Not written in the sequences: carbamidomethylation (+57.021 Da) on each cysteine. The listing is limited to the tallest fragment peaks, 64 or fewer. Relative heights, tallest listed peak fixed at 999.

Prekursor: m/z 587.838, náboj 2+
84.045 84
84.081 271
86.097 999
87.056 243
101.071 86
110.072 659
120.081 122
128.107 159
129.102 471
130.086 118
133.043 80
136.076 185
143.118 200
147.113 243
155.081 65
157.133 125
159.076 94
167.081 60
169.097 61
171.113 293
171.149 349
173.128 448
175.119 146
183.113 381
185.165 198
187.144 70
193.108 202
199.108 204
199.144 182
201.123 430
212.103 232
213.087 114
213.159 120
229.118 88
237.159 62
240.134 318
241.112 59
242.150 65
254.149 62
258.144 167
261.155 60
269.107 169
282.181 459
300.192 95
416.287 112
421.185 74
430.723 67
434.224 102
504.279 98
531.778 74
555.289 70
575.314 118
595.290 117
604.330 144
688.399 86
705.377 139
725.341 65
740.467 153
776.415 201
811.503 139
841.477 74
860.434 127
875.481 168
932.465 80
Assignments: {"immonium E-H2O": 84.045, "immonium K-NH3": 84.081, "immonium L/I": 86.097, "y_1-H2O": 129.102, "y_1-NH3": 130.086, "y_1": 147.113, "a_2": 173.128, "b_2-H2O": 183.113, "b_2": 201.123, "y_2-H2O": 258.144, "b_3-H2O": 282.181, "b_3": 300.192, "y_4": 434.224, "y_6": 604.330, "y_7": 705.377, "y_8": 776.415, "y_9": 875.481}
ID: VTVVATGIGTEK, very strong, 99%
Mods: none
Chemical formula: C51H91N13O18
Monoisotopic mass: 1173.6605 Da
Explained intensity: 43%
Bonds covered: 7 of 11
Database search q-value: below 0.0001
Neutral mass: 1173.661 Da

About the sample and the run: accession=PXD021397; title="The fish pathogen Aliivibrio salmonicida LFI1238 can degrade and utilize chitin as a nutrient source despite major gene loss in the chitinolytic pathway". Taxonomy: Aliivibrio salmonicida LFI1238. Conditions of this sample: strain: LFI1238; medium: minimal medium with 1% beta-chitin as sole carbon source; time: mid-exponential phase. Digestion: trypsin. Instrument and fragmentation method: Q Exactive, HCD.